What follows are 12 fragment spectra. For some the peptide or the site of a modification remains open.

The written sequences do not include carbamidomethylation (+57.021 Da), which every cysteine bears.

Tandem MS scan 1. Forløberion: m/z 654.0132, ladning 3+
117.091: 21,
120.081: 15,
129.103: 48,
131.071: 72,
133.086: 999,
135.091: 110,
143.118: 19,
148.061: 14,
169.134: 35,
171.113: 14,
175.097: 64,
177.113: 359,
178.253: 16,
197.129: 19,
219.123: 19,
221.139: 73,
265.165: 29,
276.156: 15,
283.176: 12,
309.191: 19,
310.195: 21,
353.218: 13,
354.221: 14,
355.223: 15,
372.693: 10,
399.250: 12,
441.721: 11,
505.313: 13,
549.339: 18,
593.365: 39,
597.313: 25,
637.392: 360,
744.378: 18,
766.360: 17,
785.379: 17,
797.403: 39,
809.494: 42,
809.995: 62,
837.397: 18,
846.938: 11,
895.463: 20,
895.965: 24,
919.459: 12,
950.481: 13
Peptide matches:
1) VAPVSVSDAALLAPEEIKE + a sodium ion in place of a proton (+21.982 Da) (site open), 0.40
2) something else, 0.60
Fragment matches:
148.061  y1
276.156  y2
744.378  y6
372.693  y6^2
797.403  y15^2
846.938  y16^2
895.463  y17^2
597.313  y17^3
171.113  b2
919.459  b10
143.118  a2
895.965  y17^2 M+1

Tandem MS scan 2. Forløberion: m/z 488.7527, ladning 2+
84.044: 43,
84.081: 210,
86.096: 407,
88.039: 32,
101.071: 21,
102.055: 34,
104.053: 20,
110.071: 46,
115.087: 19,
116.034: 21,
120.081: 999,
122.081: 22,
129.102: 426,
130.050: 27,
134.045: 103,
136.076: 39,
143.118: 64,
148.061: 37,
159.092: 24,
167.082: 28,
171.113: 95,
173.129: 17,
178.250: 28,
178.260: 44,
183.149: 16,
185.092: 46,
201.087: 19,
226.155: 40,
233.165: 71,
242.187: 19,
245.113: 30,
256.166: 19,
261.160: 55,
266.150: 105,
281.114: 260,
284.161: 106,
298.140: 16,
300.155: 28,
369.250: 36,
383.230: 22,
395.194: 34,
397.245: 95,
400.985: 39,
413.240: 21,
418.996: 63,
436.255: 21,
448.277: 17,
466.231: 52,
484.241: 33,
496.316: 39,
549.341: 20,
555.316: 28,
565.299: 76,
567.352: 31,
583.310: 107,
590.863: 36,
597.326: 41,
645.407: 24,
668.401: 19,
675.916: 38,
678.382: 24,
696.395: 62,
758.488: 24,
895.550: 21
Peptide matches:
1) VAEPSVLFD, 0.99
Chemical formula: C45H69N9O15
Theoretical neutral mass: 975.4913 Da
Share of listed intensity explained: 65%
Fragment matches:
134.045  y1
281.114  y2
171.113  b2
300.155  b3
484.241  b5
583.310  b6
696.395  b7
116.034  y1-H2O
466.231  b5-H2O
565.299  b6-H2O
678.382  b7-H2O
143.118  a2
555.316  a6
668.401  a7
167.082  int. PS-H2O
185.092  int. PS
201.087  int. AE
233.165  int. LF-CO
261.160  int. LF
266.150  int. PSV-H2O
284.161  int. PSV
298.140  int. AEP
397.245  int. PSVL
84.044  immonium E-H2O
86.096  immonium L/I
88.039  immonium D
102.055  immonium E
120.081  immonium F

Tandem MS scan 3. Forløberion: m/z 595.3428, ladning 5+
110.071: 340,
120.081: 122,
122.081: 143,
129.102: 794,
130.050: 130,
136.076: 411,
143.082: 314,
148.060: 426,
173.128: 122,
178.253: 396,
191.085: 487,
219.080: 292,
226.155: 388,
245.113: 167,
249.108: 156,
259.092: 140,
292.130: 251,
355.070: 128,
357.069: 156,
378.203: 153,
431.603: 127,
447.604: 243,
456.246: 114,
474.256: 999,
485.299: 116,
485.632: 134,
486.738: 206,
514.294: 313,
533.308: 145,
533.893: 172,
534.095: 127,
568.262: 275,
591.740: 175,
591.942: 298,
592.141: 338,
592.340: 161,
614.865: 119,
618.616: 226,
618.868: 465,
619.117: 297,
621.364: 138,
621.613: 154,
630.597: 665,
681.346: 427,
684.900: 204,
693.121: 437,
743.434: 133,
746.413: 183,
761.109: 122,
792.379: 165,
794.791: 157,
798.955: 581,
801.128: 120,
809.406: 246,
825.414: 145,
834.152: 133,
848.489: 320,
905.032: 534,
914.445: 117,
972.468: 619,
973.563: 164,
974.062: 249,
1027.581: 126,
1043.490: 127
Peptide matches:
1) TNRLLQRKQMVIDVLHPGKATVPKTE, 0.90
Chemical formula: C130H226N40O37S
Theoretical neutral mass: 2971.6753 Da
Share of listed intensity explained: 35%
Fragment matches:
148.060  y1
249.108  y2
474.256  y4
1027.581  y10
514.294  y10^2
746.413  y14^2
684.900  b11^2
798.955  b13^2
848.489  b14^2
905.032  b15^2
973.563  b16^2
743.434  b19^3
130.050  y1-H2O
456.246  y4-H2O
591.740  prec-H2O^5
591.942  prec-NH3^5
110.071  immonium H
592.141  prec-NH3^5 M+1
592.340  prec-NH3^5 M+2
974.062  b16^2 M+1

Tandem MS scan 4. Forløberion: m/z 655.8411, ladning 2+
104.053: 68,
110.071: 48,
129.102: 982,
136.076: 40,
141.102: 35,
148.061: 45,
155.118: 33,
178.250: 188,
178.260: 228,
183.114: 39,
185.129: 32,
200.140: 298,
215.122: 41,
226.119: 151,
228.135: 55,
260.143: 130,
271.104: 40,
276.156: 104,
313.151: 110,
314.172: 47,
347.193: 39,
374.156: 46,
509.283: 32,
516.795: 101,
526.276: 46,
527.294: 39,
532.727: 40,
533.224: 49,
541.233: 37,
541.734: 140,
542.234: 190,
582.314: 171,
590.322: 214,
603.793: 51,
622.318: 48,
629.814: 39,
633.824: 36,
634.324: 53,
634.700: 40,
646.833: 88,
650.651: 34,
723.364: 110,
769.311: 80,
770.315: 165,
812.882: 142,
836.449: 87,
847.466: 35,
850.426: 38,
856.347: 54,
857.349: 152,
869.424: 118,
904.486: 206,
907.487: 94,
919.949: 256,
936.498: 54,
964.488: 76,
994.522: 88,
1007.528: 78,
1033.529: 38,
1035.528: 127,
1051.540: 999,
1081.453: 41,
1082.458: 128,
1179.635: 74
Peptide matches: no confident match

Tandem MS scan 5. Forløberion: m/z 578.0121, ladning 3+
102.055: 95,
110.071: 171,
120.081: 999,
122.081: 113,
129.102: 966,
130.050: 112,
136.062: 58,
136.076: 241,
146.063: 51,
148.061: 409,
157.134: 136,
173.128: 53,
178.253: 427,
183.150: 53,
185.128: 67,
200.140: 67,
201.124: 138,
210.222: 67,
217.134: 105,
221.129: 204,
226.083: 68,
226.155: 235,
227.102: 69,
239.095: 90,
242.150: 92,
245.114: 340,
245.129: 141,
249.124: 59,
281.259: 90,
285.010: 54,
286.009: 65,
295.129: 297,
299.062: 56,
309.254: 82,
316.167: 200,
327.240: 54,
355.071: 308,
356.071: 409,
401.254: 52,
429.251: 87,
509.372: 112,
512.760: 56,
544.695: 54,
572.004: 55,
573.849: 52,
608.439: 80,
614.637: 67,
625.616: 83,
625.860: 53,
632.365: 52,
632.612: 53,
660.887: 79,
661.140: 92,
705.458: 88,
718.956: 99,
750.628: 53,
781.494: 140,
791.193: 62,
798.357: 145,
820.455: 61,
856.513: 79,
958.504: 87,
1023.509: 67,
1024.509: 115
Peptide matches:
1) ALGLKQAVKVPFALFE with an M+1 precursor, 0.85
2) something else, 0.15
Chemical formula: C84H135N19O20
Theoretical neutral mass: 1730.0131 Da
Share of listed intensity explained: 31%
Fragment matches:
148.061  y1
295.129  y2
185.128  b2
242.150  b3
781.494  b8
718.956  b14^2
130.050  y1-H2O
157.134  a2
572.004  prec-NH3^3
316.167  int. PFA
327.240  int. VKV
429.251  int. PFAL
102.055  immonium E
120.081  immonium F

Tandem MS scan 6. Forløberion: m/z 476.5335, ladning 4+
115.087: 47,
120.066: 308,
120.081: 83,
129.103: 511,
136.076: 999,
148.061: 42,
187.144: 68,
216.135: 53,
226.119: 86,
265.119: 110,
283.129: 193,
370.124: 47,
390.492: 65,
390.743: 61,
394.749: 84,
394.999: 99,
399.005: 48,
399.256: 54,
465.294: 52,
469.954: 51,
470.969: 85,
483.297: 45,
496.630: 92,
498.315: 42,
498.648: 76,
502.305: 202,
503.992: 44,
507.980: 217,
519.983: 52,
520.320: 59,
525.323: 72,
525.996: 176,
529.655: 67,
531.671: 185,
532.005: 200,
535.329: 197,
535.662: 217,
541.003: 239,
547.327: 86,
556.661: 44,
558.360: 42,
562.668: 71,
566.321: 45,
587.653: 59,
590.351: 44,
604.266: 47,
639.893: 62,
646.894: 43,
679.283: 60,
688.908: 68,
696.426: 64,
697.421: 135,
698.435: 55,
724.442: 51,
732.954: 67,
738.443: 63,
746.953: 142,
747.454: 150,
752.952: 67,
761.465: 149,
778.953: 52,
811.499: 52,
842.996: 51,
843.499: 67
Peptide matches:
1) KTISKTKGRPKAPQVYT, 0.90
Chemical formula: C85H147N25O24
Theoretical neutral mass: 1902.1051 Da
Share of listed intensity explained: 33%
Fragment matches:
120.066  y1
283.129  y2
558.360  b5
465.294  b13^3
761.465  b14^2
507.980  b14^3
541.003  b15^3
265.119  y2-H2O
752.952  b14-NH3^2
136.076  immonium Y

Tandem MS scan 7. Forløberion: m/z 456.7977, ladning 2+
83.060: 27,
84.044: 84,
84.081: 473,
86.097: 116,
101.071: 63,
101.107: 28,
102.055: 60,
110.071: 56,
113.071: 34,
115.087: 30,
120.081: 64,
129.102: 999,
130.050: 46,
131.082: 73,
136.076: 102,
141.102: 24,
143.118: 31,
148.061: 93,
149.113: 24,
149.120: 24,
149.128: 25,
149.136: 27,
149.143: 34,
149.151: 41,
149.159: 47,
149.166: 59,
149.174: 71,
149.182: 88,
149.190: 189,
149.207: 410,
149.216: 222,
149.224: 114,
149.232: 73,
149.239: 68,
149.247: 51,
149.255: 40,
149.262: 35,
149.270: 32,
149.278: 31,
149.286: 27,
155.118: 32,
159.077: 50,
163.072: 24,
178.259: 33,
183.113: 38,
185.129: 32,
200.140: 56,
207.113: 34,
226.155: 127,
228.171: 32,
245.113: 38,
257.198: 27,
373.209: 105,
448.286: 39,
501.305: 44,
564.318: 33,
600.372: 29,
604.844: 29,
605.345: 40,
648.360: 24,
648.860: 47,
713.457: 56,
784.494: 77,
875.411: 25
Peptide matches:
1) KALVKPKE, 0.90
Chemical formula: C42H77N11O11
Theoretical neutral mass: 911.5804 Da
Share of listed intensity explained: 26%
Fragment matches:
148.061  y1
373.209  y3
501.305  y4
600.372  y5
713.457  y6
784.494  y7
200.140  b2
130.050  y1-H2O
183.113  b2-NH3
101.107  a1
448.286  prec-NH3^2
84.044  immonium E-H2O
84.081  immonium K-NH3
86.097  immonium L/I
102.055  immonium E

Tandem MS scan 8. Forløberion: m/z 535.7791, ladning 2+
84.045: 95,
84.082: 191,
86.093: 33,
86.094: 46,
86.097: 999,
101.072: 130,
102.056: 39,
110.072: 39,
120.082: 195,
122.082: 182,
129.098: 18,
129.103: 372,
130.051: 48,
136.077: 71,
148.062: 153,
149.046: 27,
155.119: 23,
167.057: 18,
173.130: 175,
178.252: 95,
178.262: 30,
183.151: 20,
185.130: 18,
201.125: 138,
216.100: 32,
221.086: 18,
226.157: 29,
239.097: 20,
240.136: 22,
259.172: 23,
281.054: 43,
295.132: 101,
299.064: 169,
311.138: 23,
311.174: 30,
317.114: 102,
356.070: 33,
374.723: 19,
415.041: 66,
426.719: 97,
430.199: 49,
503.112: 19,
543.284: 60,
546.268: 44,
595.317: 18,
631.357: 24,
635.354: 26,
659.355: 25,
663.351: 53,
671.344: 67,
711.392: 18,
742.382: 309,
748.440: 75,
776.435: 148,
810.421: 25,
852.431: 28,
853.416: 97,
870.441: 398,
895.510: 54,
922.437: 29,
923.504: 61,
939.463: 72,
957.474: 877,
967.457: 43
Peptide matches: not identified

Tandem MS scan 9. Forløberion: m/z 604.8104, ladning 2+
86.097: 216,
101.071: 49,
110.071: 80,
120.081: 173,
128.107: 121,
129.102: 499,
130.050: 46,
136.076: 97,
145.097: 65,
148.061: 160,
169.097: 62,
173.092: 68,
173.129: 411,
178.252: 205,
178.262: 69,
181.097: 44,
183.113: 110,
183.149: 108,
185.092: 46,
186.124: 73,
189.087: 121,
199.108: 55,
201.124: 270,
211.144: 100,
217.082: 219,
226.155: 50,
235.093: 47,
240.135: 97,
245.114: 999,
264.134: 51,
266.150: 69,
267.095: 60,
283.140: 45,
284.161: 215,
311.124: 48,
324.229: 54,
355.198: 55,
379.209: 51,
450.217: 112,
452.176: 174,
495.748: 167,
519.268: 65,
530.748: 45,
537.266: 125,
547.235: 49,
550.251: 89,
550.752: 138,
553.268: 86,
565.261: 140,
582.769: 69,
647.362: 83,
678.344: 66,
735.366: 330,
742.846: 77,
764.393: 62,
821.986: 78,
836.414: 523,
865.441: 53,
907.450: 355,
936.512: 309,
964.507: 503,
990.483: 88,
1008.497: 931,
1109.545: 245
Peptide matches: no peptide assigned

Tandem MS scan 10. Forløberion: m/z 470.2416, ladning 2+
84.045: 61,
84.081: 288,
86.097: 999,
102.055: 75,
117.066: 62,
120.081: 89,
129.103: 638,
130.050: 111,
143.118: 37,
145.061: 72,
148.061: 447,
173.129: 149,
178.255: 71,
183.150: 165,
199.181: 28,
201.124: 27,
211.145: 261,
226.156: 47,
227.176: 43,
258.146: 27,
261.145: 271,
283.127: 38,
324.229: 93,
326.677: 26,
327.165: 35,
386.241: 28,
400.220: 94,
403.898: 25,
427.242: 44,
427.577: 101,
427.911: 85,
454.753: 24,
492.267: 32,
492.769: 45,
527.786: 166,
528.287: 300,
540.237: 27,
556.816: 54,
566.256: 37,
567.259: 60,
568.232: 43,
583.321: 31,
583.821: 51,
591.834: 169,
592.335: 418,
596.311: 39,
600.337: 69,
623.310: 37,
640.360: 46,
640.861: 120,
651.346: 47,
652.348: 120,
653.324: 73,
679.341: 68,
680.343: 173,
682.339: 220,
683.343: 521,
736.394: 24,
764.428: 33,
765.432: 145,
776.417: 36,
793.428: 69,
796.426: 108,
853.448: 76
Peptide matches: no peptide assigned

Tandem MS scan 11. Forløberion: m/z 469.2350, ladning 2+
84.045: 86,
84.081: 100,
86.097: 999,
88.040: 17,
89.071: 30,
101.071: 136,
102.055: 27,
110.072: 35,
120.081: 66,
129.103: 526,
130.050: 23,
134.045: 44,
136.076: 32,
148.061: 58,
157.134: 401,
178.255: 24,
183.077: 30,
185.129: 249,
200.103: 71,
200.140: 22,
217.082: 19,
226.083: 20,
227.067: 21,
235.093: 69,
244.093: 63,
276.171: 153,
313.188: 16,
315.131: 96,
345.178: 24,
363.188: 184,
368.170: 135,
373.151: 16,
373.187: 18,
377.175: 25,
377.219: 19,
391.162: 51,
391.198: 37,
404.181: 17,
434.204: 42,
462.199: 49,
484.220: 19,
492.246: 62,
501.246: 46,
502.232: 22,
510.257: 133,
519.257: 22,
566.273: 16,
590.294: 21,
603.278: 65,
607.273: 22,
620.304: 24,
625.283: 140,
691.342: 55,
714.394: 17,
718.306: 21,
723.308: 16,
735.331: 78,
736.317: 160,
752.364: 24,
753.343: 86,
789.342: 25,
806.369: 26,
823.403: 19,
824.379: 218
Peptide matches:
1) IAQDFKTD, 0.99
Chemical formula: C41H64N10O15
Theoretical neutral mass: 936.4553 Da
Share of listed intensity explained: 76%
Fragment matches:
134.045  y1
235.093  y2
363.188  y3
510.257  y4
625.283  y5
753.343  y6
377.175  y6^2
824.379  y7
185.129  b2
313.188  b3
217.082  y2-H2O
345.178  y3-H2O
492.246  y4-H2O
607.273  y5-H2O
735.331  y6-H2O
736.317  y6-NH3
368.170  y6-H2O^2
806.369  y7-H2O
404.181  y7-NH3^2
157.134  a2
200.103  int. AQ
244.093  int. QD
276.171  int. FK
315.131  int. AQD
377.219  int. FKT
391.162  int. QDF
391.198  int. DFK
462.199  int. AQDF
519.257  int. QDFK
84.045  immonium Q-NH3
84.081  immonium K-NH3
86.097  immonium L/I
88.040  immonium D
101.071  immonium Q
120.081  immonium F

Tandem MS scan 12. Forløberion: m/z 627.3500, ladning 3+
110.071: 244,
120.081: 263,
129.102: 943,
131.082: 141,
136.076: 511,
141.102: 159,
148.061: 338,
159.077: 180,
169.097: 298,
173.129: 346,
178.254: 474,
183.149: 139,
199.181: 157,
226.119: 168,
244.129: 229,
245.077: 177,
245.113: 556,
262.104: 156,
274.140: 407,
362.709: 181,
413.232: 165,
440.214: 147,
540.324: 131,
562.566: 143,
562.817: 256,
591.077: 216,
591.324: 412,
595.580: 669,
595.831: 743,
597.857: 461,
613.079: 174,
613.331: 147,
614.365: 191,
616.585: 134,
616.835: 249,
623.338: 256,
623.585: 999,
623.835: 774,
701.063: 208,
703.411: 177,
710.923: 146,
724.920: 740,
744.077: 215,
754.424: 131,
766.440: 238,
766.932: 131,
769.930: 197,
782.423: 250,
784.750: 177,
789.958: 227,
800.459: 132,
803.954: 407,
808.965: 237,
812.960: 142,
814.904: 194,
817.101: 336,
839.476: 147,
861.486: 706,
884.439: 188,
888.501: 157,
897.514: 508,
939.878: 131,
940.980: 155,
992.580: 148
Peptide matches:
1) ASPAARSLQTPSARLVPAS, 0.90
Chemical formula: C80H138N26O26
Theoretical neutral mass: 1879.0276 Da
Share of listed intensity explained: 15%
Fragment matches:
274.140  y3
800.459  y8
897.514  y9
812.960  y16^2
861.486  y17^2
159.077  b2
754.424  b8
803.954  b16^2
131.082  a2

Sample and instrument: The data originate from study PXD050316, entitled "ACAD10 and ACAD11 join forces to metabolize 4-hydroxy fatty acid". The sample material stems from Homo sapiens. Sample details: material: cell lysate affinity pull-down; extract: anti-HA pull-down. For digestion, Glu-C was used. The measurements used Orbitrap Fusion Lumos as the mass spectrometer and HCD for fragmentation.